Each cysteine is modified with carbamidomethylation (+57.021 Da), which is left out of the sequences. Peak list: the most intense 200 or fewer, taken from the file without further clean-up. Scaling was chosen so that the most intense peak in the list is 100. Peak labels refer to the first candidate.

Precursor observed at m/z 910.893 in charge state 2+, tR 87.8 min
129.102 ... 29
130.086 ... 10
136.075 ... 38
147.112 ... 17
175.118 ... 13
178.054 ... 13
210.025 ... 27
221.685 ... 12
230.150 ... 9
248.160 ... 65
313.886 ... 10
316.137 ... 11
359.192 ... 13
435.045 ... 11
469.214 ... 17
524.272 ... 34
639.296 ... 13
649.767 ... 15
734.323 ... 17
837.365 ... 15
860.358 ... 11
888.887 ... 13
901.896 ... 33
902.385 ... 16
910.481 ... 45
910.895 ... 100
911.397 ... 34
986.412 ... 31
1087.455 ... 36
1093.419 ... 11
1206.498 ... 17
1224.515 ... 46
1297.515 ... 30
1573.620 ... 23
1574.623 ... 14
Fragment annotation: 147.112 y1, 248.160 y2, 524.272 y4, 639.296 y5, 986.412 y8, 1087.455 y9, 1224.515 y10, 837.365 y14^2, 469.214 b4, 734.323 b6, 1297.515 b11, 1573.620 b13, 129.102 y1-H2O, 130.086 y1-NH3, 230.150 y2-H2O, 359.192 y3-H2O, 1206.498 y10-H2O, 901.896 p-H2O^2, 902.385 p-NH3^2, 910.895 p^2, 136.075 Imm-Y, 911.397 p^2 iso1, 1574.623 b13 iso1
Likeliest peptide: FGYTQHTTMDDFETK - 99%
Modifications: none
Molecular formula: C80H113N19O28S
Explained intensity: 77%
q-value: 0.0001
Observed mass: 1819.771 Da
Order taken from the database: G2-T4, T8-D10, F12-E13

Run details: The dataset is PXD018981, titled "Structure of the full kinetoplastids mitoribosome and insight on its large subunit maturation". Species listed for the study: Leishmania tarentolae and Trypanosoma cruzi cruzi. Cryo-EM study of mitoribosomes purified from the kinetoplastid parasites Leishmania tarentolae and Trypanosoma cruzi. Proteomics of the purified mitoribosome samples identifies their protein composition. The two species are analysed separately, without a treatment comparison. enzyme=trypsin. Acquired on Q Exactive.